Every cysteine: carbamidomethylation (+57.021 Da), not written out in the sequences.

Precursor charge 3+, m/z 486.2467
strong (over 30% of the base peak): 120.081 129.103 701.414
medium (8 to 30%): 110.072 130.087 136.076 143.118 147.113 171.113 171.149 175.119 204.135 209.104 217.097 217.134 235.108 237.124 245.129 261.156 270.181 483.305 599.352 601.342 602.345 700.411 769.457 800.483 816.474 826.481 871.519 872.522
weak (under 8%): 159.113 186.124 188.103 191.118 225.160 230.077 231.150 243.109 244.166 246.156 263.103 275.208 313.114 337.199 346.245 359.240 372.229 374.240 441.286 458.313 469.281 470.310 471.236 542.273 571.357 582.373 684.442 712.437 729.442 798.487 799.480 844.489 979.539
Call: FDNTYSFVHAKK
Assignment confidence: secure, 99%
Alternative assignments: none in contention
Mods: none | Chemical formula: C68H97N17O19 | Theoretical neutral mass: 1455.7147 Da | From protein: SEC14-like 3 (S. cerevisiae) (Sec14l3, Q5SQ27) | Residues: 366-377 | Taxon: Mus musculus | Stretches of unproven order: F1-D2, N3-T4
Interpreted peaks:
y(1): 147.113
y(2): 275.208
y(3): 346.245
y(4): 483.305
y(5): 582.373
y(6): 729.442
y(7): 816.474
y(8): 979.539
b(2): 263.103
y(1)-H2O: 129.103
y(1)-NH3: 130.087
a(2): 235.108
int HAK: 337.199
int SFVH: 471.236
Imm-H: 110.072
Imm-F: 120.081
Imm-Y: 136.076
Probably mixed in: VAVVNQIAR, charge 2, m/z 485.30; its peaks: b(2) 171.113, y(1) 175.119, y(2) 246.156, b(3) 270.181, y(3) 359.240, y(5) 601.342, y(6) 700.411, y(7) 799.480

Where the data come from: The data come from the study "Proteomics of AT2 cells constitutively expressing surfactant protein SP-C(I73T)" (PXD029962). Material from Mus musculus was analysed. Experimental condition: strain: C57BL/6J; material: isolated lung alveolar type 2 cells; genotype: wild type (WT/CreERT). Digest: trypsin. Measured on Q Exactive HF (HCD).